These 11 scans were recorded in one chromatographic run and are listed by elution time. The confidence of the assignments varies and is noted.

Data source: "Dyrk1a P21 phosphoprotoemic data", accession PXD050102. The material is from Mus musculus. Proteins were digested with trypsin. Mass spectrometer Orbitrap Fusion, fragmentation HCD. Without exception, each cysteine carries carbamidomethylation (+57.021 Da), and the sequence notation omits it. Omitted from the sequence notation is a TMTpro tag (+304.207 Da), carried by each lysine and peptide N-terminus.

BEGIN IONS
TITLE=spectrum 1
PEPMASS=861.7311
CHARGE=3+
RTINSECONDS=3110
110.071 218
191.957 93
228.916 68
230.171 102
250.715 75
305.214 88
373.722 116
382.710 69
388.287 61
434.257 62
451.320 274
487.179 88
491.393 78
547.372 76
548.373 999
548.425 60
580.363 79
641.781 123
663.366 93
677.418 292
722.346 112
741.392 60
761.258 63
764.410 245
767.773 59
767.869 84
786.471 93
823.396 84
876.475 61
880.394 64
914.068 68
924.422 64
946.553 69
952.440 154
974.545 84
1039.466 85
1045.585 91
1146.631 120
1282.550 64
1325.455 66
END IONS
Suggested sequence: CQETESNEEQSIS[Phospho]PEK (95%)
Elemental formula: C90[13C]14H170N23[15N]4O44PS; Precursor mass error: +0.4 ppm; Backbone bonds with an ion: 8 of 15; Residues the ladder does not order: C1-E3, N7-E8, E9-S13
Peaks accounted for: y1 at 451.320, y2 at 580.363, y3 at 677.418, b3 at 722.346, b4 at 823.396, b5 at 952.440, b6 at 1039.466, b8 at 1282.550, y4-H3PO4^2+ at 373.722, y6-H3PO4 at 946.553, cleaved tag at 305.214

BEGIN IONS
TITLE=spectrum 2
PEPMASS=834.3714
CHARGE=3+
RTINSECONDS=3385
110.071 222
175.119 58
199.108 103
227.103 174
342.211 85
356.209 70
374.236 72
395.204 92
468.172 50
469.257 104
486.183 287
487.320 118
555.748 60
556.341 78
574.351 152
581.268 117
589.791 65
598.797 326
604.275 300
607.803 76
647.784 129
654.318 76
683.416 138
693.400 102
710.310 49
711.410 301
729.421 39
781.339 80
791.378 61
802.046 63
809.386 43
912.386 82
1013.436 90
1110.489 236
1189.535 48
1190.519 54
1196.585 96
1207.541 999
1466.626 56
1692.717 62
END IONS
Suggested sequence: S[Phospho]ISHPESGDPPTMAEGEGYR (99%)
Elemental formula: C96[13C]7H159N26[15N]2O40PS; Precursor mass error: +0.9 ppm; Backbone bonds with an ion: 10 of 19; Residues the ladder does not order: S1-H4, P5-E6, S7-D9, M13-A14, G16-E17, G18-Y19
Peaks accounted for: y1 at 175.119, y3 at 395.204, y5 at 581.268, y6 at 710.310, y8 at 912.386, y9 at 1013.436, y10 at 1110.489, y10^2+ at 555.748, y11 at 1207.541, y11^2+ at 604.275, y14 at 1466.626, y16 at 1692.717, b4 at 809.386, b9^2+ at 647.784, y11-H2O at 1189.535, y11-NH3 at 1190.519, b2-H3PO4 at 487.320, b3-H3PO4 at 574.351, b3-H2O at 654.318, b4-H3PO4 at 711.410, b4-H2O at 791.378, b4-H3PO4^2+ at 356.209, b6-H3PO4^2+ at 469.257, b9-H3PO4 at 1196.585, b9-H3PO4^2+ at 598.797, int. PT at 199.108, int. PE at 227.103, int. PESGD at 486.183, Imm-H at 110.071

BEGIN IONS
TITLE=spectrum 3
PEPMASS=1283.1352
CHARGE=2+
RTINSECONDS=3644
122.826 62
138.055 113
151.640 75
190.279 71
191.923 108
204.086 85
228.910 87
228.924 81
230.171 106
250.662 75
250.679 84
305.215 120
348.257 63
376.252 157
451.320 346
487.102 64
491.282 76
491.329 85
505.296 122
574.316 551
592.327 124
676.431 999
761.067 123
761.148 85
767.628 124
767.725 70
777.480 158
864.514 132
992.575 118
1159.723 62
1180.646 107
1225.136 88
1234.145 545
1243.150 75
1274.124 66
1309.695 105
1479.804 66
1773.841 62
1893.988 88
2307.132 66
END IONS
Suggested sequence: AES[Phospho]PETSAVESTQSTPQK (55%); alternatively AESPETS[Phospho]AVESTQSTPQK (25%); alternatively AESPET[Phospho]SAVESTQSTPQK (15%)
Positional isomers that this scan does not fully resolve.
Peaks accounted for (top candidate): y1 at 451.320, y3 at 676.431, y4 at 777.480, y5 at 864.514, y6 at 992.575, y8 at 1180.646, y9 at 1309.695, y11 at 1479.804, y15 at 1893.988, b1 at 376.252, b2 at 505.296, b3-H3PO4 at 574.316, a1 at 348.257, p-H3PO4^2+ at 1234.145, p-H2O^2+ at 1274.124, cleaved tag at 305.215

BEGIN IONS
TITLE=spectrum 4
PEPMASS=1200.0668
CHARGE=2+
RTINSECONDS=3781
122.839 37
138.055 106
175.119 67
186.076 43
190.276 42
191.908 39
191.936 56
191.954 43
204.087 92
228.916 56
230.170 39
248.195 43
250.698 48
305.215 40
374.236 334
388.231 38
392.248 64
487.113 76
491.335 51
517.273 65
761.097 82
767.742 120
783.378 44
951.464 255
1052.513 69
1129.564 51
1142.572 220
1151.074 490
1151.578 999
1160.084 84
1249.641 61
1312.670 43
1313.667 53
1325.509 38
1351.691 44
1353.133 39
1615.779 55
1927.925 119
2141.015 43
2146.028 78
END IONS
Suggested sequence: S[Phospho]PTNSSEIFTPAHEENVR (95%)
Elemental formula: C93[13C]7H157N26[15N]2O38P; Precursor mass error: +2.7 ppm; Backbone bonds with an ion: 9 of 17; Residues the ladder does not order: P2-N4, S5-E7, I8-F9, P11-A12, H13-E14, N16-V17
Peaks accounted for: y1 at 175.119, y3 at 388.231, y4 at 517.273, y6 at 783.378, y8 at 951.464, y9 at 1052.513, y11 at 1312.670, y14 at 1615.779, y17 at 1927.925, b9-H3PO4 at 1249.641, p-H3PO4^2+ at 1151.074, cleaved tag at 305.215, p-H3PO4^2+ 13C at 1151.578, y11 13C at 1313.667

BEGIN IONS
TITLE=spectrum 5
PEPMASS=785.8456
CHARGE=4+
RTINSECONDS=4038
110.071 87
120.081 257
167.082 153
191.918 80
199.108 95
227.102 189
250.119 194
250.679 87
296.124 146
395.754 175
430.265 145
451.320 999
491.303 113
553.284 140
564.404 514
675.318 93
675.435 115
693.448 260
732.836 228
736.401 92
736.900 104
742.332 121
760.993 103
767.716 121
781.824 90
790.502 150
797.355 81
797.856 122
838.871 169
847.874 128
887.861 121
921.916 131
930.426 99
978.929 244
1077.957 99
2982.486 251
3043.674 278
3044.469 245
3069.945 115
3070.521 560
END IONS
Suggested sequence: RHS[Phospho]WHDEDDETFDES[Phospho]PELK (98%)
Elemental formula: C117[13C]14H194N30[15N]4O51P2; Precursor mass error: +2.4 ppm; Backbone bonds with an ion: 5 of 18; Residues the ladder does not order: R1-D9, E10-S15
Peaks accounted for: y1 at 451.320, y2 at 564.404, y3 at 693.448, y4 at 790.502, y4^2+ at 395.754, b9^2+ at 781.824, y3-H2O at 675.435, y5-H3PO4^2+ at 430.265, y11-NH3^2+ at 838.871, b6-H3PO4^2+ at 553.284, b8-H3PO4^2+ at 675.318, b9-H3PO4^2+ at 732.836, b10-H3PO4^2+ at 797.355, b11-H3PO4^2+ at 847.874, b11-H2O^2+ at 887.861, b13-H3PO4^2+ at 978.929, int. PE-CO at 199.108, int. PE at 227.102, Imm-H at 110.071, Imm-F at 120.081, b10-H3PO4^2+ 13C at 797.856

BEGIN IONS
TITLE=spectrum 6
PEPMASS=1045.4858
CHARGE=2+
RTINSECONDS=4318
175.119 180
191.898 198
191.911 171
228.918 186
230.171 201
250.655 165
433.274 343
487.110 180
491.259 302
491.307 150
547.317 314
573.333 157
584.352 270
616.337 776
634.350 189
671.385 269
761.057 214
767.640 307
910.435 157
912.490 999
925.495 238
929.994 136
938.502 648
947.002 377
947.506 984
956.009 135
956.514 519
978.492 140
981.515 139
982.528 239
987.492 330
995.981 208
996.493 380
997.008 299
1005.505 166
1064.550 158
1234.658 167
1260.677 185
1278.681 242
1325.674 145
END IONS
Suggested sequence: QNS[Phospho]PVTS[Phospho]PGSSPLAQR (98%)
Elemental formula: C75[13C]7H139N23[15N]2O34P2; Precursor mass error: +0.2 ppm; Backbone bonds with an ion: 7 of 15; Residues the ladder does not order: S3-V5, T6-S7, P8-S10, P12-Q15
Peaks accounted for: y1 at 175.119, y5 at 584.352, y6 at 671.385, y9 at 912.490, b1 at 433.274, b2 at 547.317, b5 at 910.435, y10-H3PO4 at 981.515, y10-H3PO4^2+ at 491.259, y13-H3PO4 at 1278.681, b3-H3PO4 at 616.337, p-H3PO4^2+ at 996.493

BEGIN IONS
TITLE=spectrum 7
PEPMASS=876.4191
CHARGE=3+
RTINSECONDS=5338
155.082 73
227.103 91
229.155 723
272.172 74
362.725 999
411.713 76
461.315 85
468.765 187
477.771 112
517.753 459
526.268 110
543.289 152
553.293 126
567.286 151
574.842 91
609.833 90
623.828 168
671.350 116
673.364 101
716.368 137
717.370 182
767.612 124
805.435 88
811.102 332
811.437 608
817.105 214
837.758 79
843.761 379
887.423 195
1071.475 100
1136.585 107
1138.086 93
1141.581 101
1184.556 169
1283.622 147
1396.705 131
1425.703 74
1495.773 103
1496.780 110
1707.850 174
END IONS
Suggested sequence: RPPS[Phospho]PDVIVLS[Phospho]DSEQPSSPR (98%)
Elemental formula: C100[13C]7H178N28[15N]2O42P2; Precursor mass error: -0.4 ppm; Backbone bonds with an ion: 10 of 19; Residues the ladder does not order: P2-S4, P5-D6, L10-D12, S13-E14, P16-S18, P19-R20
Peaks accounted for: y2 at 272.172, y5 at 543.289, y6 at 671.350, y8 at 887.423, b1 at 461.315, b4^2+ at 411.713, b6^2+ at 517.753, b7^2+ at 567.286, b8^2+ at 623.828, b9^2+ at 673.364, y10-H3PO4 at 1071.475, y11-H3PO4 at 1184.556, y12-H3PO4 at 1283.622, y13-H3PO4 at 1396.705, y14-H3PO4 at 1495.773, y16-H3PO4 at 1707.850, b4-H3PO4^2+ at 362.725, b6-H3PO4^2+ at 468.765, b8-H3PO4^2+ at 574.842, p-H3PO4^3+ at 843.761, y14-H3PO4 13C at 1496.780

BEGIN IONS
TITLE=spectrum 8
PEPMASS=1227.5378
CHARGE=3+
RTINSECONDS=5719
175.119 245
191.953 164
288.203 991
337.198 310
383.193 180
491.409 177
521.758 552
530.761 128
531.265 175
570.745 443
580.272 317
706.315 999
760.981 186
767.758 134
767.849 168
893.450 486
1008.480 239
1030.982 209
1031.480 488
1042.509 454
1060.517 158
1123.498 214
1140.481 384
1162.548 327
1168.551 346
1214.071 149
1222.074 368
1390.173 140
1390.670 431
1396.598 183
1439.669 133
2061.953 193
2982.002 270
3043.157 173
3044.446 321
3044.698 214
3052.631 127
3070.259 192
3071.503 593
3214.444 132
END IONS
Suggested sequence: CDGS[Phospho]PRTPPST[Phospho]PPATANLSADDDFQNTDLR (45%); alternatively CDGS[Phospho]PRT[Phospho]PPSTPPATANLSADDDFQNTDLR (20%); alternatively CDGS[Phospho]PRTPPS[Phospho]TPPATANLSADDDFQNTDLR (15%)
Positional isomers that this scan does not fully resolve.
Peaks accounted for (top candidate): y1 at 175.119, y2 at 288.203, y7 at 893.450, y8 at 1008.480, y9 at 1123.498, y12 at 1396.598, y19^2+ at 1030.982, b2 at 580.272, y26-H3PO4^2+ at 1390.173, b4-H3PO4 at 706.315, b7-H3PO4 at 1060.517, b7-H2O at 1140.481, b7-H3PO4^2+ at 530.761, b7-H2O^2+ at 570.745, int. TPPS at 383.193, y19^2+ 13C at 1031.480, y26-H3PO4^2+ 13C at 1390.670

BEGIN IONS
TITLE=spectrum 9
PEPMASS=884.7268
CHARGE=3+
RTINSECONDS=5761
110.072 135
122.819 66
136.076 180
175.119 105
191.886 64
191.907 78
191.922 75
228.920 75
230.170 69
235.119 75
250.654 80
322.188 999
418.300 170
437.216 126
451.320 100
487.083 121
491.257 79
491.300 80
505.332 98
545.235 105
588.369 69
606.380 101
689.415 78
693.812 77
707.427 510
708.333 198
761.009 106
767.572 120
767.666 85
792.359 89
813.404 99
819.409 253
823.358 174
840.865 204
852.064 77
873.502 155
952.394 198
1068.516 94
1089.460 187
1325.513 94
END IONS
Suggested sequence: LSTTPS[Phospho]PTNS[Phospho]LHEDGVDDFR (65%); alternatively LSTTPS[Phospho]PT[Phospho]NSLHEDGVDDFR (30%)
Positional isomers that this scan does not fully resolve.
Peaks accounted for (top candidate): y1 at 175.119, y2 at 322.188, y3 at 437.216, y6 at 708.333, y7 at 823.358, y8 at 952.394, y9 at 1089.460, y9^2+ at 545.235, b1 at 418.300, b2 at 505.332, b3 at 606.380, b4 at 707.427, y14-H3PO4^2+ at 792.359, b3-H2O at 588.369, b4-H2O at 689.415, b6-H3PO4 at 873.502, p-H3PO4^3+ at 852.064, Imm-H at 110.072

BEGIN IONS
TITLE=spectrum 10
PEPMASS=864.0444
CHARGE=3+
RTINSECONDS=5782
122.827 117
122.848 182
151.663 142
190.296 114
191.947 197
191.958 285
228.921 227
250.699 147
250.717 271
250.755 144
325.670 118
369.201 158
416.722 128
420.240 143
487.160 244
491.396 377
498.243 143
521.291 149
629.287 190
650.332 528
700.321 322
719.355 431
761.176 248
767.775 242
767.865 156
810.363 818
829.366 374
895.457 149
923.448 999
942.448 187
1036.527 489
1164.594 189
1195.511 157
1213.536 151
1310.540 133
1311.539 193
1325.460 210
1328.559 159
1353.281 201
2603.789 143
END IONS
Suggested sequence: DTECLLQDSS[Phospho]DIEAMEGHR (50%); alternatively DTECLLQDS[Phospho]SDIEAMEGHR (45%)
Positional isomers that this scan does not fully resolve.
Peaks accounted for (top candidate): y3 at 369.201, y4 at 498.243, y5 at 629.287, y6 at 700.321, y7 at 829.366, y8 at 942.448, b1 at 420.240, b2 at 521.291, b3 at 650.332, b4 at 810.363, b5 at 923.448, b6 at 1036.527, b7 at 1164.594, y11-H3PO4 at 1213.536, y12-H3PO4 at 1328.559, a5 at 895.457

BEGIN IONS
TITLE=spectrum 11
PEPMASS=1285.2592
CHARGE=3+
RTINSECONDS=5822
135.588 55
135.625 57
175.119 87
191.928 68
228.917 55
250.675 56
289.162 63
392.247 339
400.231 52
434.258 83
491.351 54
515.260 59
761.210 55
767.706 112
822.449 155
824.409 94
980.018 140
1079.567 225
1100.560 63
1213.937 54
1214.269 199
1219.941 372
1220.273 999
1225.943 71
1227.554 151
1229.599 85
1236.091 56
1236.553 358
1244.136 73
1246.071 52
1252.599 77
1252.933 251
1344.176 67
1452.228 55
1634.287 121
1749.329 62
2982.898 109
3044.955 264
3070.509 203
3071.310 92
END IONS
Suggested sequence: SPS[Phospho]SES[Phospho]EAENVDAQPQSTVRPEEIPPIPENR (25%); alternatively SPSS[Phospho]ES[Phospho]EAENVDAQPQSTVRPEEIPPIPENR (15%); alternatively SPS[Phospho]S[Phospho]ESEAENVDAQPQSTVRPEEIPPIPENR (15%)
Positional isomers that this scan does not fully resolve.
Peaks accounted for (top candidate): y1 at 175.119, y2 at 289.162, y4 at 515.260, y7 at 822.449, y17^2+ at 980.018, y19^2+ at 1079.567, b1 at 392.247, p-H3PO4^3+ at 1252.599, p-H3PO4^3+ 13C at 1252.933